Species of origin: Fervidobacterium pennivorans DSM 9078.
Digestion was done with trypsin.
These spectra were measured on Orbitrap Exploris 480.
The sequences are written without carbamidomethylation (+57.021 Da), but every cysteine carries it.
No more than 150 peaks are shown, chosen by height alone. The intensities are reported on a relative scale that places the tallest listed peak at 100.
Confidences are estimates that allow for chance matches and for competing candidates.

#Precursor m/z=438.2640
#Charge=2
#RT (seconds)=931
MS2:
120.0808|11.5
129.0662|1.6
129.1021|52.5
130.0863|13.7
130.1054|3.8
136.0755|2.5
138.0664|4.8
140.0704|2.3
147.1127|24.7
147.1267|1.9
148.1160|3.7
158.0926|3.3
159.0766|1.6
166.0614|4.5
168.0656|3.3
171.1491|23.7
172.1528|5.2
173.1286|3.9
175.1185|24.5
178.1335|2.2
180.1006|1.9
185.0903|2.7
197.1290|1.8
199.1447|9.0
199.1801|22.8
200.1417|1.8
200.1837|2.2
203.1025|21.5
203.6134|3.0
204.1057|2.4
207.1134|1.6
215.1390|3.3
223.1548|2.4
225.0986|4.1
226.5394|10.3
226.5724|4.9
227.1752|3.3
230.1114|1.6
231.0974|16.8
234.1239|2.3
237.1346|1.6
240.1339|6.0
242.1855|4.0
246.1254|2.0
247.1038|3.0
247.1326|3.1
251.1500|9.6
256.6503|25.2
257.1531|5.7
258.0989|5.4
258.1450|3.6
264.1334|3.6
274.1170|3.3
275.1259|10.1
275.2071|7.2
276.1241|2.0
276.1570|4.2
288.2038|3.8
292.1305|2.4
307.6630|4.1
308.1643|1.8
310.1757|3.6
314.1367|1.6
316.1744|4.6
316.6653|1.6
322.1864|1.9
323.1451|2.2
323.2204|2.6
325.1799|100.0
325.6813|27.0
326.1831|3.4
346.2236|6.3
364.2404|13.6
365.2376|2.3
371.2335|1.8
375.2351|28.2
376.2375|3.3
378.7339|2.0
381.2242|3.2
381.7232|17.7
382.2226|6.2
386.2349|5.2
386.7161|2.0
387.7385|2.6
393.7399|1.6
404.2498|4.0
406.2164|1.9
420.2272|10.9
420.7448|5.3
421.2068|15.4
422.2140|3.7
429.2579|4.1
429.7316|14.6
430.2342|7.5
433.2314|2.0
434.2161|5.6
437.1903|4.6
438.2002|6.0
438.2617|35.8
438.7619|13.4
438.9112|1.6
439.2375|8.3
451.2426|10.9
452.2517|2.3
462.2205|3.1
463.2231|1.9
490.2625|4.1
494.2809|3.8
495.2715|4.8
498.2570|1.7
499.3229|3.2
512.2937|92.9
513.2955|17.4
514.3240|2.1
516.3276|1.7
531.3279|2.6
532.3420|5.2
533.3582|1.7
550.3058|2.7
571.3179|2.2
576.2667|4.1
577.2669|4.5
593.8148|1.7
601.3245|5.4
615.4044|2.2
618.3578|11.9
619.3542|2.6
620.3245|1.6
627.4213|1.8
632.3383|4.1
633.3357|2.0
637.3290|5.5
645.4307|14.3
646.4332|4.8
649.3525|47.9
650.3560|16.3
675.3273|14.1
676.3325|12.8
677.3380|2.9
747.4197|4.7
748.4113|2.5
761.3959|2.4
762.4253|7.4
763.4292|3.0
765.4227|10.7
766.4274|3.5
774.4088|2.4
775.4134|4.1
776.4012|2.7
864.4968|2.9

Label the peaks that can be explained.
158.0926 y1-17
175.1185 y1
199.1801 a2
200.1837 a2+i
225.0986 int. HS
227.1752 b2
251.1500 b4^2
256.6503 y4^2
257.1531 y4^2+i
275.1259 int. HH
288.2038 y2
316.1744 y5-18^2
316.6653 y5-17^2
325.1799 y5^2
325.6813 y5^2+i
326.1831 y5^2+2i
346.2236 b3-18
375.2351 y3
376.2375 y3+i
381.7232 y6^2
382.2226 y6^2+i
429.2579 p-18^2
438.2617 p^2
438.7619 p^2+i
494.2809 y4-18
495.2715 y4-17
512.2937 y4
513.2955 y4+i
649.3525 y5
650.3560 y5+i

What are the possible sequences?
LLHHSLR
Match probability: 0.99
Also possible: none close

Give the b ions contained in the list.
b2 and b4.

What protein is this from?
Diguanylate cyclase (GGDEF) domain-containing protein (Ferpe_0785, H9UBK9), residues 772 to 778.